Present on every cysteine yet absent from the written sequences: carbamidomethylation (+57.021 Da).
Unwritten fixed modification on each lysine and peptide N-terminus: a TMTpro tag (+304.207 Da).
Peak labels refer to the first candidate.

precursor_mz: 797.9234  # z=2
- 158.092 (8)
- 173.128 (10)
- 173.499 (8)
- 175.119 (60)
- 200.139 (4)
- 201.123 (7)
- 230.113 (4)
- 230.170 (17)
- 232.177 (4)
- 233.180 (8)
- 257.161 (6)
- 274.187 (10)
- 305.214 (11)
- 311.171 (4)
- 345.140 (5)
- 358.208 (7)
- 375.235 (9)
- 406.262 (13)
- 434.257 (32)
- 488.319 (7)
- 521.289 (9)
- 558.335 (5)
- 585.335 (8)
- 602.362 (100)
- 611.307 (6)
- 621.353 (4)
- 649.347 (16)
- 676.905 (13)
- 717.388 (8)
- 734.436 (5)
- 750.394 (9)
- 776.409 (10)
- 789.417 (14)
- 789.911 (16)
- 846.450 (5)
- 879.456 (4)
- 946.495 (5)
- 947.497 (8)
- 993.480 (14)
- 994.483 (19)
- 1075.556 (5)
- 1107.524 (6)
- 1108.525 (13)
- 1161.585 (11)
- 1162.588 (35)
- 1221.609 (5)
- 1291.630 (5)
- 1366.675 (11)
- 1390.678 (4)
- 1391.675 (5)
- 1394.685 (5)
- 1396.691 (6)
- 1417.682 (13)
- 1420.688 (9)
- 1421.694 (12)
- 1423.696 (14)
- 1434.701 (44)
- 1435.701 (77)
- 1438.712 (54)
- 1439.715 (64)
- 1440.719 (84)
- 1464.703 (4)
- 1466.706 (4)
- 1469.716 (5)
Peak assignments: 602.362 y5 | 175.119 y1 | 434.257 b1 | 649.347 b3 | 993.480 b6 | 406.262 a1 | 305.214 cleaved tag | 1161.585 y10 | 274.187 y2 | 375.235 y3 | 521.289 b2 | 750.394 b4 | 585.335 y5-NH3 | 158.092 y1-NH3 | 717.388 y6 | 358.208 y3-NH3 | 488.319 y4 | 1107.524 b7 | 257.161 y2-NH3 | 946.495 y8 | 345.140 internal TQD | 621.353 a3
Plausible peptides: {"ESQTQDNITVR": "99%"}
Formula: C59[13C]7H112N18[15N]2O25
Monoisotopic mass: 1593.8283 Da
Explained intensity: 35%
Backbone bonds with an ion: 10 of 10
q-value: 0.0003
From protein: Regulator of nonsense transcripts 1 (Upf1, A0A0U1RS25)
Protein's organism: Rattus norvegicus
Measured neutral mass: 1593.832 Da

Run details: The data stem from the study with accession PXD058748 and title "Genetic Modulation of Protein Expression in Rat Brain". The biological source of the sample is Rattus norvegicus. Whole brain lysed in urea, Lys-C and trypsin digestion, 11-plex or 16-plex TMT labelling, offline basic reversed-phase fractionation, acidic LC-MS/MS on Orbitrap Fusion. Conditions of this sample: material: whole brain. The peptides come from proteins digested with trypsin. Data were collected with HCD fragmentation on Orbitrap Fusion.